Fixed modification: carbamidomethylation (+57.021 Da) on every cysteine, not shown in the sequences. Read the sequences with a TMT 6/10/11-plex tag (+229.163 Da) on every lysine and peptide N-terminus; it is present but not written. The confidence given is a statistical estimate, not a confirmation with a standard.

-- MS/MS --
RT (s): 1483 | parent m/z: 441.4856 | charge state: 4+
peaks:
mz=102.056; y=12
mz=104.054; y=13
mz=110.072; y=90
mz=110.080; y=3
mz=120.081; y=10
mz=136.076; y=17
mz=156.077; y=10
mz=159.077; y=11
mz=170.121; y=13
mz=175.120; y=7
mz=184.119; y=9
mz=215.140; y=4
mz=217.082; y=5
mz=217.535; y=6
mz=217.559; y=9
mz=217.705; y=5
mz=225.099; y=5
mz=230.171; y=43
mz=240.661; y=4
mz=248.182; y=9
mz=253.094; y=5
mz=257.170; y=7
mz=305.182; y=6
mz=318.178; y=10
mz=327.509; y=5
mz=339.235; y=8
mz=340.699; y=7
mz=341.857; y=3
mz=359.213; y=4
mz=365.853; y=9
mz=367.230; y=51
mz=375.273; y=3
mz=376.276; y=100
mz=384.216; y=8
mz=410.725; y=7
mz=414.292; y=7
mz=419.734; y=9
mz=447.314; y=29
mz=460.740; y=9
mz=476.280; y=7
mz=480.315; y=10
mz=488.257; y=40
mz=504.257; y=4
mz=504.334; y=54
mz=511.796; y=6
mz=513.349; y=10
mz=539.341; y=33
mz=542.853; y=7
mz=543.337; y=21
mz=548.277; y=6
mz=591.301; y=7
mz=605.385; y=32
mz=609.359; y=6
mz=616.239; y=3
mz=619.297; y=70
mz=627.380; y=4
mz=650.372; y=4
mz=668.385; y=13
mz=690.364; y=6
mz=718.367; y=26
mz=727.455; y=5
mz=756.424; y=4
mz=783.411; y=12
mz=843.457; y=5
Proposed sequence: HLEFSHDQ(+0.98)YK - 99%
Modified residues: deamidation on Q8
Formula: C75[13C]8H121N17[15N]2O23
Matched intensity: 49%
Bond coverage: 9 of 9
Order taken from the database: none
Peak annotations: immonium E = 102.056 | immonium H = 110.072 | immonium F = 120.081 | immonium Y = 136.076 | b1^2 = 184.119 | int(SH) = 225.099 | whole tag = 230.171 | b2^2 = 240.661 | int(HD) = 253.094 | b3^2 = 305.182 | b6^3 = 327.509 | a1 = 339.235 | b7^3 = 365.853 | b1 = 367.230 | y1 = 376.276 | y5^2 = 460.740 | b2 = 480.315 | y6^2 = 504.257 | y2 = 539.341 | b7^2 = 548.277 | b3 = 609.359 | y3-H2O = 650.372 | y3 = 668.385 | b4 = 756.424 | y4 = 783.411 | b5 = 843.457

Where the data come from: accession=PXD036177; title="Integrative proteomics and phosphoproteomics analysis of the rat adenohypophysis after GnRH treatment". Derived from Rattus norvegicus. Conditions of this sample: material: adenohypophysis; multiplexed conditions: negative control and GnRH (gonadorelin) treated. Proteins were proteolysed with trypsin. Tandem mass spectra were obtained on Q Exactive HF by means of HCD fragmentation.